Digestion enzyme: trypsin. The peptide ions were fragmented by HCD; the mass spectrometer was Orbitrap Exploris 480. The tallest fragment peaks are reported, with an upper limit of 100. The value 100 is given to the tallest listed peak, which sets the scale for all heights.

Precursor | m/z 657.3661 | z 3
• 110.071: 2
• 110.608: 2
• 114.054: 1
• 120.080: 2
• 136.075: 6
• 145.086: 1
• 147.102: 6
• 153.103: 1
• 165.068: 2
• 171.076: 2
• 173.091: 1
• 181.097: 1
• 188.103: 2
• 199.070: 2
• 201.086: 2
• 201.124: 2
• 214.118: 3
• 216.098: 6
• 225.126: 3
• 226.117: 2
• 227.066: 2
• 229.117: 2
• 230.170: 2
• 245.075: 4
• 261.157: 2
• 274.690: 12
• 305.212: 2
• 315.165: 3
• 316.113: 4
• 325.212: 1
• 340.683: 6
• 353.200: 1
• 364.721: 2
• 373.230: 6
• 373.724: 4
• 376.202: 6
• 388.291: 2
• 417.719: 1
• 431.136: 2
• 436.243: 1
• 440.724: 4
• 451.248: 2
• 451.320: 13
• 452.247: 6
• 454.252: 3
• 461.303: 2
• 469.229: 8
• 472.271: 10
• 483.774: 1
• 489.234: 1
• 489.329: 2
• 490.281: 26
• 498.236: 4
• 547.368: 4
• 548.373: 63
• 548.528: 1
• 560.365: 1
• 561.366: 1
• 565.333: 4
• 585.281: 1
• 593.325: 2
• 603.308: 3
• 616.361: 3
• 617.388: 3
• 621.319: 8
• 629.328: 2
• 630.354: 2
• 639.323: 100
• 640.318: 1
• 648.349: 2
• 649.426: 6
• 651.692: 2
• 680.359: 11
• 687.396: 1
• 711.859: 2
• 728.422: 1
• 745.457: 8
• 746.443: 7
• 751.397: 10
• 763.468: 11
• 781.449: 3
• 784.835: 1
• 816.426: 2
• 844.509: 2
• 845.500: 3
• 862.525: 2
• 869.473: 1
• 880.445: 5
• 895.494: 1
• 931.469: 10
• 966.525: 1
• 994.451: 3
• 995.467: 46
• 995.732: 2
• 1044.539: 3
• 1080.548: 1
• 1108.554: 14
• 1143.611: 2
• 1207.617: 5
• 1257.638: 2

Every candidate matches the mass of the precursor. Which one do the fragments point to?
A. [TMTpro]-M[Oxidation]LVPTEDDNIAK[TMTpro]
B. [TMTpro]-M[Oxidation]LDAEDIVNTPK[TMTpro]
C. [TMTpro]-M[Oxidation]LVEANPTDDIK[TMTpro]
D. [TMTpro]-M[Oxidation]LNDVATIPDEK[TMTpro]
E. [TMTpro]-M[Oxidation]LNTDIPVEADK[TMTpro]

B, [TMTpro]-M[Oxidation]LDAEDIVNTPK[TMTpro]. Compare the matched b and y ions: 6 for A, 15 for B, 4 for C, 3 for D and 3 for E.

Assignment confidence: high
What each peak is:
y2: 548.37
b6: 995.47
b7: 1108.55
y1: 451.32
y2++: 274.69
b3: 680.36
y4: 763.47
b4: 751.40
b6-CH4SO: 931.47
y4-H2O: 745.46
y4-NH3: 746.44
internal-NT: 216.10
y4-H2O++: 373.23
b1: 452.25
y3: 649.43
b5: 880.45
b8: 1207.62
b2: 565.33
y4-NH3++: 373.72
internal-ED: 245.08
internal-DAE: 316.11
b7-CH4SO: 1044.54
internal-VNT: 315.17
internal-VN: 214.12
y5-NH3: 845.50
b3-CH4SO: 616.36
whole tag: 305.21
internal-LD-CO: 201.12
y5: 862.53
internal-AE: 201.09
internal-NT-CO: 188.10
internal-LD: 229.12
internal-ED-H2O: 227.07
b8-CH4SO: 1143.61
internal-DAED: 431.14
y5-H2O: 844.51
precursor-NH3+++: 651.69
y3++: 325.21
a7: 1080.55
b4-CH4SO: 687.40
internal-AE-CO: 173.09